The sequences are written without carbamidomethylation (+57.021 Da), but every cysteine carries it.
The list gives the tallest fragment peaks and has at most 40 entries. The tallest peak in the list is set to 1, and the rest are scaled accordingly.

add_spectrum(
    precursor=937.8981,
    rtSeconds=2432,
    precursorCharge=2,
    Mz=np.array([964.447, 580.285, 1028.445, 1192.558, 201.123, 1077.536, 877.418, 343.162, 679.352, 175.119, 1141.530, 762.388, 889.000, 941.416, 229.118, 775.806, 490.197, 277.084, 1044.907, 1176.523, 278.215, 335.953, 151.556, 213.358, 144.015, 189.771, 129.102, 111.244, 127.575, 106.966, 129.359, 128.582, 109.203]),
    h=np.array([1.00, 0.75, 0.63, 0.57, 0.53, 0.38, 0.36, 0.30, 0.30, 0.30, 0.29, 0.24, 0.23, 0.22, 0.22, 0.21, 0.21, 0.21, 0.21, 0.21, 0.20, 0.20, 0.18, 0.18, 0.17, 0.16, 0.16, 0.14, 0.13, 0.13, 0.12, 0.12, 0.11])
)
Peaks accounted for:
  175.119 y1
  580.285 y5
  679.352 y6
  941.416 y8
  1028.445 y9
  1141.530 y10
  229.118 b2
  343.162 b3
  490.197 b4
  762.388 y7-CH4SO
  877.418 y8-CH4SO
  964.447 y9-CH4SO
  1077.536 y10-CH4SO
  1192.558 y11-CH4SO
  201.123 a2
  277.084 M[Oxidation]E internal
Putative peptide: DLNM[Oxidation]EDISDM[Oxidation]VGFSNR (prob. 99%)
Elemental formula: C75H119N21O31S2 | Calculated mass: 1873.7822 Da | Precursor mass error: -0.3 ppm | Explained intensity: 70% | Cleavages seen: 9 of 15 | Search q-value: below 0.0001 | Residues the ladder does not order: D1-L2, E5-D6, D9-M10, G12-N15

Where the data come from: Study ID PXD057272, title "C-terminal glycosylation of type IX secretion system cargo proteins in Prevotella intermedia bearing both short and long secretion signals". The material is from Prevotella intermedia ATCC 25611 = DSM 20706. Sample conditions: strain: ATCC 25611; medium: brain-heart infusion and tryptic soy broth with hemin, vitamin K and cysteine; time: 24 h growth. Protease used: trypsin. Run on Orbitrap Fusion Lumos.